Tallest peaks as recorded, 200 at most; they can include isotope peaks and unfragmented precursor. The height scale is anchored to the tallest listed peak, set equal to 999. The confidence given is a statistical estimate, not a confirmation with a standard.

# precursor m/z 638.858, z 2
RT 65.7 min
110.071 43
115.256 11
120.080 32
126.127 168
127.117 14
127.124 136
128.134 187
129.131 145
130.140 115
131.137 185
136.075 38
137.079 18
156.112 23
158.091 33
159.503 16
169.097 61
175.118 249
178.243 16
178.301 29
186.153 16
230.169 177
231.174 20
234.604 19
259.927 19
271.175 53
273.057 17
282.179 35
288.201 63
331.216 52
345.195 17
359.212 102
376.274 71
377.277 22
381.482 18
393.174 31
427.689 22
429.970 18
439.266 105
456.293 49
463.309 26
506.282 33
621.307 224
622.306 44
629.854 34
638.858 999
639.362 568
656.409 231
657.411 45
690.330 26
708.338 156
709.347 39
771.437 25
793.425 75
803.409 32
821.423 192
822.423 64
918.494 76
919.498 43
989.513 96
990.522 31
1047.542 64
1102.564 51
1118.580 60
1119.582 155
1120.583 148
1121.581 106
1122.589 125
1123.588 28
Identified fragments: y1 (175.118), y2 (288.201), y4 (456.293), y6 (656.409), y7 (771.437), b1 (359.212), b2 (506.282), b3 (621.307), b4 (708.338), b5 (821.423), b7 (989.513), y1-NH3 (158.091), y2-NH3 (271.175), y4-NH3 (439.266), b4-H2O (690.330), b5-H2O (803.409), a1 (331.216), a5 (793.425), p-H2O^2+ (629.854), p^2+ (638.858), int. PA (169.097), int. LPA (282.179), imm F (120.080), intact tag (230.169), reporter ion (126.127), reporter ion (127.124), reporter ion (128.134), reporter ion (129.131), reporter ion (130.140), reporter ion (131.137), intact tag 13C (231.174), b3 13C (622.306), p^2+ 13C (639.362), y6 13C (657.411), b4 13C (709.347), b5 13C (822.423), b7 13C (990.522)
Best hit: [TMT6plex]-EFDSLPALR
Confidence: 0.99
Chemical formula: C55[13C]4H94N13[15N]O17; Share of listed intensity explained: 78%; Backbone bonds with an ion: 7 of 8; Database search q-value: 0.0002; Residues the ladder does not order: P6-A7

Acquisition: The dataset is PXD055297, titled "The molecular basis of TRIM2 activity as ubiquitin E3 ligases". Organisms in this study: Homo sapiens and Mus musculus. Conditions of this sample: method: TMT isobaric labelling, high pH reversed-phase fractionation, nanoLC-MS/MS DDA; fraction: fraction 10. The sample was digested using trypsin. Fragmentation type: HCD.